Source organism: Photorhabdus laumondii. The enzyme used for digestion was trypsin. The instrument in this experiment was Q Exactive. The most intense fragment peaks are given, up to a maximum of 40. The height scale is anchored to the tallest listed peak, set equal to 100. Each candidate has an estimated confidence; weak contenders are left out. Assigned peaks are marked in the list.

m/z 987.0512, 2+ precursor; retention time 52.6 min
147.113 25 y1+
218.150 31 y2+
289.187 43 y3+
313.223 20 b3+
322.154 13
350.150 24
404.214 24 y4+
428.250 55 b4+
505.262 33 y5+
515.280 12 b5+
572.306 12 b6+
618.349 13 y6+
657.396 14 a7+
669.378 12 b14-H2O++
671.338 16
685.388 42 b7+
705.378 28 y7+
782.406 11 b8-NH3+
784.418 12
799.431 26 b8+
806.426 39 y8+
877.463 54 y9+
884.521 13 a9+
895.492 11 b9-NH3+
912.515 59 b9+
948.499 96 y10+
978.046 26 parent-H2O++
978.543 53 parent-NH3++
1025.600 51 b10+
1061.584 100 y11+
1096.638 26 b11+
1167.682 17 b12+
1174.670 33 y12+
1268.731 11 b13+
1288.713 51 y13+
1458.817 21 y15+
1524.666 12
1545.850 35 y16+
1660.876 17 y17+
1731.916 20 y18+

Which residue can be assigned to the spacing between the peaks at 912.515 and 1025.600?
The gap comes to 113.085. The residue that fits is leucine or isoleucine (L/I), residue mass 113.084.

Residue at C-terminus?
Residue: lysine (K).

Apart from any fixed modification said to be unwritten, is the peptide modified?
No modification to report.

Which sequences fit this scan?
KLADSGLNIIAATSLTDAAK
Confidence: 99%

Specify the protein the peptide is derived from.
Succinate--CoA ligase [ADP-forming] subunit beta (sucC, Q7N6V5), residues 360 to 379.